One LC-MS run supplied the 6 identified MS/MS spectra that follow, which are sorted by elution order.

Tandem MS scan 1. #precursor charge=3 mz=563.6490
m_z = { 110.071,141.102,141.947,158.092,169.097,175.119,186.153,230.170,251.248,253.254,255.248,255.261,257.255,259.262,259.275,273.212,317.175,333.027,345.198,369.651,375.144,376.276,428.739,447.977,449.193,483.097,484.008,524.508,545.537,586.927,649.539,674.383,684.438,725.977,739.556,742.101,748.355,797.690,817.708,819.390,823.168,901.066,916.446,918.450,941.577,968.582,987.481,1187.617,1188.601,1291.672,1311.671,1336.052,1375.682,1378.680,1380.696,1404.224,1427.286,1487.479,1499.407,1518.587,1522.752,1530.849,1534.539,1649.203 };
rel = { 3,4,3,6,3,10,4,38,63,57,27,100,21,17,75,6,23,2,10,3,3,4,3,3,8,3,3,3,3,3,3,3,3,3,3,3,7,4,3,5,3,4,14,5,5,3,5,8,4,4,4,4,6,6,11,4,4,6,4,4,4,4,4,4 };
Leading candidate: [+229.1629]-DK[+229.1629]APAWLGC[+57.0215]GR [0.90]
Assignments:
y1-17	158.092
y1	175.119
whole tag	230.170
b1	345.198
y3-17	375.144
y4	449.193
b2-18	684.438
y6	748.355
y7	819.390
y8	916.446
b5	941.577
y9	987.481

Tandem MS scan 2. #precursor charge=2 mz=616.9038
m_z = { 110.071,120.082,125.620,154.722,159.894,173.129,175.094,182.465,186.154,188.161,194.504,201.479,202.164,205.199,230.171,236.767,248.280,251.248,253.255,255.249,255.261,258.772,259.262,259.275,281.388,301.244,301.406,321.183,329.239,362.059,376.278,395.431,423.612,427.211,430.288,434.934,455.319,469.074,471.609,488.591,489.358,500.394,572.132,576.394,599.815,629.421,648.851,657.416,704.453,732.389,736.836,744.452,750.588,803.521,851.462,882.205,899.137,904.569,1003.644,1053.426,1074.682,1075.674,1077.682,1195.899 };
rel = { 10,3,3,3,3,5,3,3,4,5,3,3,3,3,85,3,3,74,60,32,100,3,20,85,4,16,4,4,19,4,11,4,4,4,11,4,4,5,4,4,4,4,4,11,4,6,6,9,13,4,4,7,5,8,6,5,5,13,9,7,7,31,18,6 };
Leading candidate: [+229.1629]-VTVGASLK[+229.1629] [0.98]
Assignments:
whole tag	230.171
a1	301.244
b1	329.239
y1	376.278
b2	430.288
y2	489.358
y3	576.394
y4-18	629.421
b5	657.416
y5	704.453
b6	744.452
y6	803.521
y7	904.569

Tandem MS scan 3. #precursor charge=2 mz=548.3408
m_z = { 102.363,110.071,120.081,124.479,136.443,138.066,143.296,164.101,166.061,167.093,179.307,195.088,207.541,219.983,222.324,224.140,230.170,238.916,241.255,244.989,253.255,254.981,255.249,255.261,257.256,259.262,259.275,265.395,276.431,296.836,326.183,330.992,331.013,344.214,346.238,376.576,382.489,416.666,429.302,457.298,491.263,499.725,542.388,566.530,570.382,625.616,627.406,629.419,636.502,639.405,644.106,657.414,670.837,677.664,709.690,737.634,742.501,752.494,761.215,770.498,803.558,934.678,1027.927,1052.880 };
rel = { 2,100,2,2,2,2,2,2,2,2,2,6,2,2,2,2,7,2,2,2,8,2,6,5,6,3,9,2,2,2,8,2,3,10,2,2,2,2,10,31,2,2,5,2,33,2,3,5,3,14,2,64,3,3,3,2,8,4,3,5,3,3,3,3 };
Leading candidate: [+229.1629]-NLLSLHGL [0.85]
Assignments:
imm(H)	110.071
internal HG-28	167.093
internal HG	195.088
whole tag	230.170
y3	326.183
b1	344.214
a2	429.302
b2	457.298
a3	542.388
b3	570.382
a4	629.419
b4-18	639.405
b4	657.414
a5	742.501
b5-18	752.494
b5	770.498

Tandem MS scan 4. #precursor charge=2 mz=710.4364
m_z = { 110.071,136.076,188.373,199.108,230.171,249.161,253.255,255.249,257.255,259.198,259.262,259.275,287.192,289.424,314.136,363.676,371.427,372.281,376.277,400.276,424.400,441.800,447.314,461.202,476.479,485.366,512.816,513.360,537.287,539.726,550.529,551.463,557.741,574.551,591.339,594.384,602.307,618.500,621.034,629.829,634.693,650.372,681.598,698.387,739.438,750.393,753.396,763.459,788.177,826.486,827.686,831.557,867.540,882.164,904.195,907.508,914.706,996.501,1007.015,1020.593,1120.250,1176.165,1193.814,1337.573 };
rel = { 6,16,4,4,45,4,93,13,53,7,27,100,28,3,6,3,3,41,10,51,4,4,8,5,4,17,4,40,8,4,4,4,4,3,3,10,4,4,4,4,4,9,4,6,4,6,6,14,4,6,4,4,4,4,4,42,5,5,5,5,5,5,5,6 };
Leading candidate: [+229.1629]-GLIPTDFAK[+229.1629] [0.95]
Assignments:
whole tag	230.171
a1	259.198
b1	287.192
internal PTD	314.136
a2	372.281
y1	376.277
b2	400.276
y2	447.314
internal PTDF	461.202
a3	485.366
b3	513.360
y3	594.384
b6	826.486
y6	907.508
y7	1020.593

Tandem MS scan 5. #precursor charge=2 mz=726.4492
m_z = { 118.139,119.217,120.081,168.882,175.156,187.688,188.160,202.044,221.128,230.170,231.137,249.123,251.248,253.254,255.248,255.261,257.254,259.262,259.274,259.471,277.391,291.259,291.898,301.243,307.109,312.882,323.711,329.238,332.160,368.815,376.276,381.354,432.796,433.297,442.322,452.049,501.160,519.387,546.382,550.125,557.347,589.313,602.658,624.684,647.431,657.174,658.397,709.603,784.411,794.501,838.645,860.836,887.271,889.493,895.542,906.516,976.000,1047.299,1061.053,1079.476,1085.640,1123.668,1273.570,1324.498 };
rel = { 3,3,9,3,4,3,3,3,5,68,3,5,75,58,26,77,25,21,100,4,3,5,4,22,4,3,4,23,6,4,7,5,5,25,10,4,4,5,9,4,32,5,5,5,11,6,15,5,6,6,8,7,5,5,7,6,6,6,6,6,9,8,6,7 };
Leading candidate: [+229.1629]-VLDTFTIGK[+229.1629] [0.99]
Assignments:
imm(F)	120.081
whole tag	230.170
a1	301.243
b1	329.238
y1	376.276
y2	433.297
b2	442.322
y3	546.382
b3	557.347
y4	647.431
b4	658.397
y5	794.501
y6	895.542
b6	906.516
y8	1123.668

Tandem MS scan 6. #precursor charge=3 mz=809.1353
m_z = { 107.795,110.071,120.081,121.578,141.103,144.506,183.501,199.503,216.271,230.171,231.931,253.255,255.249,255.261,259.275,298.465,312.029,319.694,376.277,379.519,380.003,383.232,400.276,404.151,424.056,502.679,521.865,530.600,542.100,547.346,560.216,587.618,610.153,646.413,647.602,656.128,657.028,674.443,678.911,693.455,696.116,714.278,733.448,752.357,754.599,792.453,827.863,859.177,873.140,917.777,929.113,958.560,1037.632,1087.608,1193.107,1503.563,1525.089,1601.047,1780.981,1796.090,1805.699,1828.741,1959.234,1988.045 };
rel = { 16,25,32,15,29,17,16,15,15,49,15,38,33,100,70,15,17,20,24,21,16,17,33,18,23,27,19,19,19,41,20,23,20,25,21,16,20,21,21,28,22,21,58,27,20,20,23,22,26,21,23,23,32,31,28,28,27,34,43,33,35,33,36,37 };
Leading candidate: [+229.1629]-GLFVSPGAEPAQPIASAVQK[+229.1629] [0.90]
Assignments:
imm(F)	120.081
whole tag	230.171
y1	376.277
b2	400.276
b3	547.346
b4	646.413
y4	674.443
b5	733.448
b8	958.560
b9	1087.608

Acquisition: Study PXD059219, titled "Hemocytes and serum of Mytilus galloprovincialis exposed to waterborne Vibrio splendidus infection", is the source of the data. The sample under study is from Mytilus galloprovincialis. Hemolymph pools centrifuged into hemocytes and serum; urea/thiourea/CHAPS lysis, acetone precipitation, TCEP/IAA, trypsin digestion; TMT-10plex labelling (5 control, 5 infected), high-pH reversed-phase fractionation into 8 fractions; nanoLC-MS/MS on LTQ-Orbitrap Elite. Recorded for this sample: run type: fraction series; material: hemocytes; tmt mix: 5 control and 5 Vibrio splendidus infected pools; fraction: high pH fraction 7. The proteins had been digested by trypsin. Acquisition instrument: LTQ Orbitrap Elite.